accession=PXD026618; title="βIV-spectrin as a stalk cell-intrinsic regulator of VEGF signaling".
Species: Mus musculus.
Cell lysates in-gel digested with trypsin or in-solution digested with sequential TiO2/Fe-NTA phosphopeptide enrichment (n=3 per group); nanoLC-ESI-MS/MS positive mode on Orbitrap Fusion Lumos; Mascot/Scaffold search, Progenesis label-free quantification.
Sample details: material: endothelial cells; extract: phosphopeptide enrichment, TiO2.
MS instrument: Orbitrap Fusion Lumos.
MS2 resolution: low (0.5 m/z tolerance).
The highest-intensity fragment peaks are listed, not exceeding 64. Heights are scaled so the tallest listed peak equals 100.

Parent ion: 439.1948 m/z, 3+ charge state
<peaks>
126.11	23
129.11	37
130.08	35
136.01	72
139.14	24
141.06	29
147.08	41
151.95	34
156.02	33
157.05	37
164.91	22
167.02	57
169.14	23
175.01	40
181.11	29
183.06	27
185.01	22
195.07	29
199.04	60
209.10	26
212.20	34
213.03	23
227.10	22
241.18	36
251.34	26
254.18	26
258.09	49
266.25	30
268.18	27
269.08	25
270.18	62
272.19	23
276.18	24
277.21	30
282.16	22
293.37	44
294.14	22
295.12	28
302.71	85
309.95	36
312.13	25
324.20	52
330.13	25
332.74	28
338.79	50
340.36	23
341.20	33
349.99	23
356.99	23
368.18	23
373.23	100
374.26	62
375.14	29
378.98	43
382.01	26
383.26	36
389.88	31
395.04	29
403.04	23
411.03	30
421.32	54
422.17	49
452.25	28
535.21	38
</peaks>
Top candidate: RLS(+79.97)LT(+79.97)PDPEK - very strong, 99%
Modifications: phosphorylation on S3 and phosphorylation on T5
Calculated monoisotopic mass: 1314.5622 Da
Bonds covered: 5 of 9
Protein match: FK506-binding protein 15 (Fkbp15, Q6P9Q6)
Residues: 1089-1098
Measured neutral mass: 1314.563 Da
Order not shown by the fragments: R1-L2, S3-T5, P6-D7
Labelled peaks: 129.11 (a1 or y1-H2O), 147.08 (y1), 270.18 (b2), 276.18 (y2), 293.37 (y5²⁺), 373.23 (y3), 452.25 (b4-H3PO4)